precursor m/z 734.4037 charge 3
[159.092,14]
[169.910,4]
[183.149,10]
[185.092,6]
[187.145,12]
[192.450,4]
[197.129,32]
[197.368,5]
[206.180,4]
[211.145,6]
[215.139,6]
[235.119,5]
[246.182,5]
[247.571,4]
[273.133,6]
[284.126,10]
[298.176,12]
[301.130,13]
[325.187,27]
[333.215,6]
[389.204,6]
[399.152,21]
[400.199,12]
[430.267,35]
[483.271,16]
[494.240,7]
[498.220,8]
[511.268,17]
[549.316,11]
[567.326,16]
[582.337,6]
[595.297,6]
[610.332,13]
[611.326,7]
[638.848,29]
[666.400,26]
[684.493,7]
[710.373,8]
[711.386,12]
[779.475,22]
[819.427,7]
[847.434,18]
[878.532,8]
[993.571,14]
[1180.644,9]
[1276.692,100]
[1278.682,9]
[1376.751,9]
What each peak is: [(159.092, "imm W"), (183.149, "PI-CO internal"), (185.092, "PS internal"), (187.145, "a2"), (197.129, "b2-H2O"), (211.145, "PI internal"), (215.139, "b2"), (235.119, "HP internal"), (246.182, "y2"), (273.133, "NW-CO internal"), (284.126, "PGE internal"), (298.176, "b3-H2O"), (301.130, "NW internal"), (325.187, "y6-NH3 2+"), (333.215, "y3"), (399.152, "PGED internal"), (400.199, "NWV internal"), (430.267, "y4"), (498.220, "PGEDV internal"), (511.268, "PINW internal"), (549.316, "y5-H2O"), (567.326, "y5"), (610.332, "PINWV internal"), (638.848, "y12 2+"), (666.400, "y6"), (779.475, "y7"), (993.571, "y9"), (1276.692, "y12")]
Top candidate: ITTPINWVPGEDVIVHPSVK (confident, 99%)
PTMs: none
Molecular formula: C102H161N25O29
Calculated mass: 2200.1892 Da
Share of listed intensity explained: 76%
Backbone bonds with an ion: 9 of 19
Taxon: Gibberella zeae
Neutral mass: 2200.189 Da

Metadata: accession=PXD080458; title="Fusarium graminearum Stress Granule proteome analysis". The sample comes from Fusarium graminearum. Sample details: extract: stress granule-enriched fraction. Digest: trypsin. Spectrometer: Q Exactive.